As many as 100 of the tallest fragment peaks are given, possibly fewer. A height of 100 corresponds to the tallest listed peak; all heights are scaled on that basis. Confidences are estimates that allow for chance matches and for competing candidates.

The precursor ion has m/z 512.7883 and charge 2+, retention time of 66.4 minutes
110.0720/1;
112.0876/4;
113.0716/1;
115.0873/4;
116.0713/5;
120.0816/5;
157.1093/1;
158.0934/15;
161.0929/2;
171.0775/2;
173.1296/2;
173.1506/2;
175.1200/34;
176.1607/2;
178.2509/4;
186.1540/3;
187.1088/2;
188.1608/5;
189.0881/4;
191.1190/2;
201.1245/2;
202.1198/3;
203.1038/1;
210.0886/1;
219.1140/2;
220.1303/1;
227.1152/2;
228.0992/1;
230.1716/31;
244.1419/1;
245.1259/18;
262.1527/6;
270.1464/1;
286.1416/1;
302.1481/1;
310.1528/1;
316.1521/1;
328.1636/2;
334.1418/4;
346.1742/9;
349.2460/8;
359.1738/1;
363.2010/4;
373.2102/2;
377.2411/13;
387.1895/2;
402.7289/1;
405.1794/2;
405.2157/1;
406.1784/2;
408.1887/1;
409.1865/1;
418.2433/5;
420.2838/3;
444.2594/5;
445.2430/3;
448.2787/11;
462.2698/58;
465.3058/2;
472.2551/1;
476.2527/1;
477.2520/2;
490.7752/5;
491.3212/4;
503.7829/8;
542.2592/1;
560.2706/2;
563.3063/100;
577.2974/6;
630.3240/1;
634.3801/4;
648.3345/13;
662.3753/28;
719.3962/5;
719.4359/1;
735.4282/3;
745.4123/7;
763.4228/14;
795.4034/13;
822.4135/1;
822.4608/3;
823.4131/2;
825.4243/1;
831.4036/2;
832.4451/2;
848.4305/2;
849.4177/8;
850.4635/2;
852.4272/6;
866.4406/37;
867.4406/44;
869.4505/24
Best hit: [TMT6plex]-FADVTSR - very high, 99%
Modified residues: a TMT 6/10/11-plex tag on the N-terminus; Chemical formula: C42[13C]4H74N11[15N]O14; Theoretical neutral mass: 1023.5552 Da; Error: +6.7 ppm; Cleavages seen: 6 of 6; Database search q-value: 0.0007; Source protein: Multifunctional fusion protein (secD, B8FQU8); Protein positions: 159-165; Protein's organism: Desulfitobacterium hafniense; Order not fixed by the main ion series: none
Fragment assignments: 563.3063 b3; 462.2698 y4; 175.1200 y1; 230.1716 cleaved tag; 662.3753 b4; 245.1259 y2-NH3; 158.0934 y1-NH3; 763.4228 b5; 377.2411 b1; 648.3345 y6; 448.2787 b2; 346.1742 y3-NH3; 503.7829 p-H2O²⁺; 349.2460 a1; 745.4123 b5-H2O; 262.1527 y2; 577.2974 y5; 120.0816 imm(F); 444.2594 y4-H2O; 112.0876 imm(R-NH3); 363.2010 y3; 634.3801 a4; 189.0881 internal TS; 735.4282 a5; 420.2838 a2; 445.2430 y4-NH3; 822.4608 a6; 560.2706 y5-NH3; 201.1245 internal VT; 171.0775 internal TS-H2O; 161.0929 internal TS-CO; 850.4635 b6; 832.4451 b6-H2O; 387.1895 internal ADVT; 173.1296 internal VT-CO; 157.1093 y1-H2O; 286.1416 internal ADV; 244.1419 y2-H2O; 316.1521 internal DVT; 630.3240 y6-H2O

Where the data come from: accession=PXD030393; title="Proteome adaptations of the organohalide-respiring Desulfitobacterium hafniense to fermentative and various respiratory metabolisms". Organism(s): Desulfitobacterium hafniense DCB-2. The protease here was trypsin. The instrument in this experiment was Orbitrap Fusion Lumos; ions were fragmented by HCD.